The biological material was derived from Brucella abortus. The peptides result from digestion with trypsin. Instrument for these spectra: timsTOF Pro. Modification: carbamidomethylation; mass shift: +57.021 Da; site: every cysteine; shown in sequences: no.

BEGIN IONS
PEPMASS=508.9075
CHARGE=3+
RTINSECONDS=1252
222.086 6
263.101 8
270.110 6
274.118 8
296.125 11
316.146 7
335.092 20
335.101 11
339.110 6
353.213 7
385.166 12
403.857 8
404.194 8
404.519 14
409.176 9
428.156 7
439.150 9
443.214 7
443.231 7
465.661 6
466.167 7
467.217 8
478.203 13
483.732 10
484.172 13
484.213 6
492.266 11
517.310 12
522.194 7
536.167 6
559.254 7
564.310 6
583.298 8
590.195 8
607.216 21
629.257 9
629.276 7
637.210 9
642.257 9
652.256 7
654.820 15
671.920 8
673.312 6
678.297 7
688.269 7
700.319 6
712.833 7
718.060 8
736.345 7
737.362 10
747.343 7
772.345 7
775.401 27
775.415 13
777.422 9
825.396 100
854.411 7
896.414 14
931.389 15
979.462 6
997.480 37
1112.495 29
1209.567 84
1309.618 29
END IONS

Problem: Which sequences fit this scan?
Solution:
* TDVPDTAFDACGKK [very high]

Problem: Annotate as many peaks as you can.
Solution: 492.266 is y4; 825.396 is y7; 896.414 is y8; 997.480 is y9; 1112.495 is y10; 1209.567 is y11; 403.857 is y11^3+; 654.820 is y12^2+; 316.146 is b3; 629.276 is b6; 700.319 is b7; 404.194 is y7-18^2+; 979.462 is y9-18